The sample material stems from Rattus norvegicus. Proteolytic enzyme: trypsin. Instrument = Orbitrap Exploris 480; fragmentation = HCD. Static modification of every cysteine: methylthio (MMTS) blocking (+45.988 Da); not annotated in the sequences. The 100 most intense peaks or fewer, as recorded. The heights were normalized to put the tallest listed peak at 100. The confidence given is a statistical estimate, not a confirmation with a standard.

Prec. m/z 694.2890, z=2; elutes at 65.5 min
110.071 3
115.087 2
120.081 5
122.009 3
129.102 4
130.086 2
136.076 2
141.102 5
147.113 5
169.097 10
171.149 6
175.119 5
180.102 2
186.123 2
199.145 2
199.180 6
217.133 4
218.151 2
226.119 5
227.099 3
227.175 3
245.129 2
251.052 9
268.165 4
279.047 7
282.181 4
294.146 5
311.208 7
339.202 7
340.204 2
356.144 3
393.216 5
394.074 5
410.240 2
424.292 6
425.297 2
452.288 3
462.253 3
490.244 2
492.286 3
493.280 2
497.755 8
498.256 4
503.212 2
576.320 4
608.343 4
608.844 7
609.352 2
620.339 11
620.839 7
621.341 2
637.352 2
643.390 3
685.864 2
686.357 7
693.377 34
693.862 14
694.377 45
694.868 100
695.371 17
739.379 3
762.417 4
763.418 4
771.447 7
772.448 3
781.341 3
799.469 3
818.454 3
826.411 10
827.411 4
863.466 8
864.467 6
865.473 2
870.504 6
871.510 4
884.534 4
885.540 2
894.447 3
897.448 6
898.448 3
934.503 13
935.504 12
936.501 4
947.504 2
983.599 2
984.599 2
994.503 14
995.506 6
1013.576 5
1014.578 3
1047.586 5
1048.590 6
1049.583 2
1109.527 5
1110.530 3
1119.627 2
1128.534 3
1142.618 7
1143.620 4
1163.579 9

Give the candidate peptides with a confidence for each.
CEDPASYMQVAK (confident)

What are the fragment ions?
147.113 y1
218.151 y2
576.320 y5
739.379 y6
826.411 y7
897.448 y8
994.503 y9
497.755 y9^2+
1109.527 y10
279.047 b2
394.074 b3
129.102 y1-H2O
130.086 y1-NH3
122.009 a1
251.052 a2
136.076 immonium Y
498.256 y9^2+ isotope
827.411 y7 isotope
898.448 y8 isotope
995.506 y9 isotope
1110.530 y10 isotope
Probably co-isolated: LGPALATGNVVVM[Oxidation]K (2+), giving b3 268.165, y2 294.146, b4 339.202, y3 393.216, b5 452.288, y4 492.286, y7 762.417, y8 863.466, y9 934.503, y10 1047.586